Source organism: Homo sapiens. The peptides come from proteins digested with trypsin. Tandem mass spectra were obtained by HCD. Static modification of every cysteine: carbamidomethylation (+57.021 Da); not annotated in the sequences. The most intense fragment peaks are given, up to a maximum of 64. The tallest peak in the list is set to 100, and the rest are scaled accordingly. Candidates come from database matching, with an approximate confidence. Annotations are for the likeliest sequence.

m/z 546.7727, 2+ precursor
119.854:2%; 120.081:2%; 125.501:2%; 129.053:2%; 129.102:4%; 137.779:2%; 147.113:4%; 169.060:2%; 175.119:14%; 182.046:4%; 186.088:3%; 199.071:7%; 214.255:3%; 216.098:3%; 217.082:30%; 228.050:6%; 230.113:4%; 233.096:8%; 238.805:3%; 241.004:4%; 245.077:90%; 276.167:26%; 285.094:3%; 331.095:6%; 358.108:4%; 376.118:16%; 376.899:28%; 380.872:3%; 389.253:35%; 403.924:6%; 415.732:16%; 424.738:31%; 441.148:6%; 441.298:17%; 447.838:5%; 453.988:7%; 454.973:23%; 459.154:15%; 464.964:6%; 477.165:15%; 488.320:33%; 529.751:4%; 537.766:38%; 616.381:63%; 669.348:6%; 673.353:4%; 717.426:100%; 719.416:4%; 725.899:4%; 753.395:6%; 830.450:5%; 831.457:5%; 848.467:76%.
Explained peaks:
175.119 y1
217.082 a2
228.050 b2-NH3
230.113 internal TQ
233.096 internal MT
245.077 b2
276.167 y2
358.108 b3-H2O
376.118 b3
389.253 y3
415.732 y7-H2O++
424.738 y7++
459.154 b4-H2O
477.165 b4
488.320 y4
537.766 prec-H2O++
616.381 y5
717.426 y6
830.450 y7-H2O
831.457 y7-H2O 13C
848.467 y7
Peptide matches:
  N(+0.98)EMTQVITR	99%
Modified residues: deamidation on N1
Calculated monoisotopic mass: 1091.5281 Da
Precursor mass error: +2.5 ppm
Intensity explained: 77%
Cleavages seen: 7 of 8
Precursor neutral mass: 1091.531 Da
Residues the ladder does not order: N1-E2